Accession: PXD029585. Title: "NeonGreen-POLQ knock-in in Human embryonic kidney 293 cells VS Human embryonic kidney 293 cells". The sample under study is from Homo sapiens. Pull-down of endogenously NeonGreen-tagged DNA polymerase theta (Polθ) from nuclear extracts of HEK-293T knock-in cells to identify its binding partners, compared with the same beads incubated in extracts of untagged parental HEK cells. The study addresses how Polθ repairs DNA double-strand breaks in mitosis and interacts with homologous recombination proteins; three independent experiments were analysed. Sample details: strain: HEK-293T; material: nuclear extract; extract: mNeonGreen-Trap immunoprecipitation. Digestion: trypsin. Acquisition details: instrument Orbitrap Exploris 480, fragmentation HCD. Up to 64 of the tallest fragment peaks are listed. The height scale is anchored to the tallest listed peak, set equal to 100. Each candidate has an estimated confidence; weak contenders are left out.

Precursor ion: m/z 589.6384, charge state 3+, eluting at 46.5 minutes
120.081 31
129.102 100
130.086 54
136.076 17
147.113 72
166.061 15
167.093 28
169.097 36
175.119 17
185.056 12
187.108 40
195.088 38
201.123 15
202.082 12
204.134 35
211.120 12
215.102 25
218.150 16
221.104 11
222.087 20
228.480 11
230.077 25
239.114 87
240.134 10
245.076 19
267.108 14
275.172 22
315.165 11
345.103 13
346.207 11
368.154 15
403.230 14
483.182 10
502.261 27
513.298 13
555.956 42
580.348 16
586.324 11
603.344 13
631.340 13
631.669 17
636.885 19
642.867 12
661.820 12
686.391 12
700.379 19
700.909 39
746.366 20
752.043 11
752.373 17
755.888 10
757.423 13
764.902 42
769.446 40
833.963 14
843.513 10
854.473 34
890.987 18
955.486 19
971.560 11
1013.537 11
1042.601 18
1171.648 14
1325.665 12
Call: THEDIEAQIREIQGK
Confidence: 99%
Modified residues: none
Theoretical neutral mass: 1765.8959 Da
Precursor error: -1.4 ppm
Bonds covered: 10 of 14
From protein: Splicing factor 3B subunit 1 (SF3B1, O75533)
Residues: 7-21
Neutral mass: 1765.893 Da
Ion assignments:
120.081 31 none
129.102 100 y1-H2O
130.086 54 y1-NH3
136.076 17 none
147.113 72 y1
166.061 15 none
167.093 28 none
169.097 36 none
175.119 17 none
185.056 12 none
187.108 40 y2-NH3
195.088 38 none
201.123 15 none
202.082 12 none
204.134 35 y2
211.120 12 a2
215.102 25 none
218.150 16 none
221.104 11 b2-H2O
222.087 20 none
228.480 11 none
230.077 25 none
239.114 87 b2
240.134 10 none
245.076 19 none
267.108 14 none
275.172 22 none
315.165 11 y3-NH3
345.103 13 none
346.207 11 none
368.154 15 b3
403.230 14 none
483.182 10 b4
502.261 27 none
513.298 13 none
555.956 42 y14+++
580.348 16 none
586.324 11 y10++
603.344 13 none
631.340 13 none
631.669 17 none
636.885 19 none
642.867 12 y11++
661.820 12 b11++
686.391 12 none
700.379 19 y12++
700.909 39 none
746.366 20 none
752.043 11 none
752.373 17 none
755.888 10 none
757.423 13 none
764.902 42 y13++
769.446 40 none
833.963 14 none
843.513 10 none
854.473 34 none
890.987 18 none
955.486 19 none
971.560 11 y8
1013.537 11 none
1042.601 18 y9
1171.648 14 y10
1325.665 12 none
Probably co-isolated: VDNDENEHQLSLRTVSLGAGAK, 4+, precursor 589.05. Ions: b2 215.102, y2 218.150, y3 275.172, y4 346.207, y5 403.230, y7 603.344